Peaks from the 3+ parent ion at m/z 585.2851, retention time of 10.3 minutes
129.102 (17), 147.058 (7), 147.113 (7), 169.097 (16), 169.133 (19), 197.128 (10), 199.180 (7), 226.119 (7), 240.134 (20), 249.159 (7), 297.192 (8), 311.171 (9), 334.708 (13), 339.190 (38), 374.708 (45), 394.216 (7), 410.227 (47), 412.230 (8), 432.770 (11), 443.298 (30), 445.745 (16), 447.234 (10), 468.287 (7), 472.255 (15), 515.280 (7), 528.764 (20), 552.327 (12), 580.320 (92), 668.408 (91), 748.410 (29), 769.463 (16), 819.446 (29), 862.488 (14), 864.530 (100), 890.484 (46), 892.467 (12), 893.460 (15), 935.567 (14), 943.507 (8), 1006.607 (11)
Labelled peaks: 147.113 [y(1) +K]; 515.280 [y(5)]; 129.102 [y(1)-H2O]
Proposed peptide: AMREDWAKNHPEAAK (60%)
Measured neutral mass: 1752.833 Da
Further peaks fit a co-eluting peptide: RAPSPAPAAAPVPQPAKK, 3+, precursor 585.34. Ions: 412.230 [b(4)]; 443.298 [y(4)]; 580.320 [b(6)]; 668.408 [y(6)]; 748.410 [b(8)]; 819.446 [b(9)]; 864.530 [y(8)]; 890.484 [b(10)]; 935.567 [y(9)]; 1006.607 [y(10)]

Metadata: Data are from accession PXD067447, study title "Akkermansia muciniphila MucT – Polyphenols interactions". Organism: Akkermansia muciniphila ATCC BAA-835. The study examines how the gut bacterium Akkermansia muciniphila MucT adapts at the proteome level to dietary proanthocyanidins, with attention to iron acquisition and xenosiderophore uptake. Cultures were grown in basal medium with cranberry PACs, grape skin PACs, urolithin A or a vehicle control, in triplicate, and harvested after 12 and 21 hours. Sample conditions: strain: MucT (ATCC BAA-835); material: cells; medium: basal medium; treatment: vehicle control; time: 21 h. Cleavage enzyme: trypsin. Note that the data were acquired on Orbitrap Exploris 480 with HCD fragmentation.